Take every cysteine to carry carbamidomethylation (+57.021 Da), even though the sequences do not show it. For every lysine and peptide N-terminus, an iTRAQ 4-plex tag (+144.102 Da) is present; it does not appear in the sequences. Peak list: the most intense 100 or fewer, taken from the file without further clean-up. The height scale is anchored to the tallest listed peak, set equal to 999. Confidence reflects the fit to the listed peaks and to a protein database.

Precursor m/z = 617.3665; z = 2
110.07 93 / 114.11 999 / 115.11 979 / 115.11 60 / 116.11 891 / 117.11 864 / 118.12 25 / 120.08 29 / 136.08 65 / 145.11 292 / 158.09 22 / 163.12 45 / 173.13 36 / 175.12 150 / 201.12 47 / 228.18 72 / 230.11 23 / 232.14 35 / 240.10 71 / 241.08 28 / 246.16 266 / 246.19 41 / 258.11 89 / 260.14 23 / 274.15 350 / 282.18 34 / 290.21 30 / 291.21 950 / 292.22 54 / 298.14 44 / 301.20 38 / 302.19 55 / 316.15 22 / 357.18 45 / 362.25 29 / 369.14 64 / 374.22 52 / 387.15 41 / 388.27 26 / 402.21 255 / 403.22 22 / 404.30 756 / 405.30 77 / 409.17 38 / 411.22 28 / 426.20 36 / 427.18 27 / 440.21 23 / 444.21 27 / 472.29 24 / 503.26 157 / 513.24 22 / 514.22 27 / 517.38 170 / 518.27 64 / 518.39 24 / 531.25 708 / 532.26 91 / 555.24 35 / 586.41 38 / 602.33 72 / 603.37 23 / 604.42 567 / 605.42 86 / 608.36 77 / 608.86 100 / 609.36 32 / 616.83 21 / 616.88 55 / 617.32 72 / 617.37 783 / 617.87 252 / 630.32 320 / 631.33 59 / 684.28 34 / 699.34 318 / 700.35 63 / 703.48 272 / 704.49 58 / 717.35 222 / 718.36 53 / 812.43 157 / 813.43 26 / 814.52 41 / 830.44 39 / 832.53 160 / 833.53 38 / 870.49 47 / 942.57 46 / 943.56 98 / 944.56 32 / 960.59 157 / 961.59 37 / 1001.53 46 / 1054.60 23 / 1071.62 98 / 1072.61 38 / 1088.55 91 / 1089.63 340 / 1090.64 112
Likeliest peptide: EQEVSILK
Estimated confidence: firm, 99%
Chemical formula: C49[13C]6H96N12[15N]2O17; Mass error: -2.9 ppm; Explained intensity: 85%; Cleavages seen: 7 of 7; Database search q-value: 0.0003; Source protein: Myosin-9 (Myh9, Q8VDD5); Position in protein: 1166-1173; Taxon: Mus musculus; Precursor neutral mass: 1232.718 Da
Fragment annotation:
114.11: reporter
115.11: reporter
115.11: reporter
116.11: reporter
117.11: reporter
118.12: reporter+i
145.11: whole tag
173.13: int. SI-CO
201.12: int. SI
230.11: int. QE-CO
240.10: int. QE-H2O
246.16: a1
258.11: int. QE
274.15: b1
291.21: y1
292.22: y1+i
298.14: int. EVS-H2O
316.15: int. EVS
357.18: int. QEV
374.22: a2
402.21: b2
403.22: b2+i
404.30: y2
405.30: y2+i
444.21: int. QEVS
472.29: y7-NH3^2
503.26: a3
513.24: b3-H2O
514.22: b3-NH3
517.38: y3
518.39: y3+i
531.25: b3
532.26: b3+i
586.41: y4-H2O
602.33: a4
604.42: y4
605.42: y4+i
608.36: prec-H2O^2
608.86: prec-NH3^2
609.36: prec-NH3^2+i
617.37: prec^2
617.87: prec^2+i
630.32: b4
631.33: b4+i
699.34: b5-H2O
700.35: b5-H2O+i
703.48: y5
704.49: y5+i
717.35: b5
718.36: b5+i
812.43: b6-H2O
813.43: b6-H2O+i
814.52: y6-H2O
830.44: b6
832.53: y6
833.53: y6+i
942.57: y7-H2O
943.56: y7-NH3
944.56: y7-NH3+i
960.59: y7
961.59: y7+i

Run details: Derived from Mus musculus. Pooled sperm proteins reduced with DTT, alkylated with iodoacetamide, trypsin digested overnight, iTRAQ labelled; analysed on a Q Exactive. Sample conditions: material: sperm; itraq mix: Cmtm4 knockout and wild type. The proteins underwent trypsin digestion. The instrument in this experiment was Q Exactive.